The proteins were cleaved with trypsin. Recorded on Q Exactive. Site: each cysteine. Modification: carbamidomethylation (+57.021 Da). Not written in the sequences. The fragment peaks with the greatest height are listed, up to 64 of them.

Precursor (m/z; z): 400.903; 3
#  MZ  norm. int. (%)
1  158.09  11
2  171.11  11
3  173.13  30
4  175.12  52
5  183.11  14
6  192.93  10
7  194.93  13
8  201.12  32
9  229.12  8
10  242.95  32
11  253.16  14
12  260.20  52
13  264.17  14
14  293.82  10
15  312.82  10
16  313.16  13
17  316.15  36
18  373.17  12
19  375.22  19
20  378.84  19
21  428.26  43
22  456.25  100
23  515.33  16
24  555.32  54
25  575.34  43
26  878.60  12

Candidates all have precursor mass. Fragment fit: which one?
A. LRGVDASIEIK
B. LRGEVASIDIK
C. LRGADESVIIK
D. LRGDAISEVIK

Option B: LRGEVASIDIK. Matched b and y ions stand at 1 for A, 5 for B, 1 for C and 2 for D.

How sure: almost certain, 99%
Labelled peaks: internal VA at 171.11; internal SI-CO at 173.13; internal SI-H2O at 183.11; internal SI at 201.12; internal EV at 229.12; b2-NH3 at 253.16; y2 at 260.20; internal SID at 316.15; y3 at 375.22; a4 at 428.26; b4 at 456.25; b5 at 555.32; y5 at 575.34